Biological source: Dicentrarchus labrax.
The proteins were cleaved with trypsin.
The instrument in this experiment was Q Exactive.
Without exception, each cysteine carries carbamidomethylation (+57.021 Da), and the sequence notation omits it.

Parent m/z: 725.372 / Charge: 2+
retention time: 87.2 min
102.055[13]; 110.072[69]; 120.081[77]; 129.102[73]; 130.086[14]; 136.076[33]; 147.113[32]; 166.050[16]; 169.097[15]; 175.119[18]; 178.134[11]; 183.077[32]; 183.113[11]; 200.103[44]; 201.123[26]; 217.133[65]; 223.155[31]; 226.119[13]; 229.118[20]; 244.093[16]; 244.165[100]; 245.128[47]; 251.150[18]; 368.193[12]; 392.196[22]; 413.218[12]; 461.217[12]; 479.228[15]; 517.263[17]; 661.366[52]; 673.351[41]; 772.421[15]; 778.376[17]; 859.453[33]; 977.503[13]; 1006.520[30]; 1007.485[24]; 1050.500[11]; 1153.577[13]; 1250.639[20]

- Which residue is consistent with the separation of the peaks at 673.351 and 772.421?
  The spacing of 99.070 matches valine (V), whose residue mass is 99.068.

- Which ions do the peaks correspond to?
  147.113 = y1; 244.165 = y2; 517.263 = y5; 673.351 = y7; 772.421 = y8; 859.453 = y9; 1006.520 = y10; 1250.639 = y12; 200.103 = b2; 129.102 = y1-H2O; 130.086 = y1-NH3; 183.077 = b2-NH3; 217.133 = int PF-CO; 226.119 = int QP; 245.128 = int PF; 392.196 = int PFF; 479.228 = int PFFS; 120.081 = Imm-F

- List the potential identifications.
  AQPFFSVGVSADPK
Match probability: 99%
Close rivals: none close

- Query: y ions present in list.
  y1, y2, y5, y7, y8, y9, y10 and y12.

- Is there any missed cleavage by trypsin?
  No site was missed.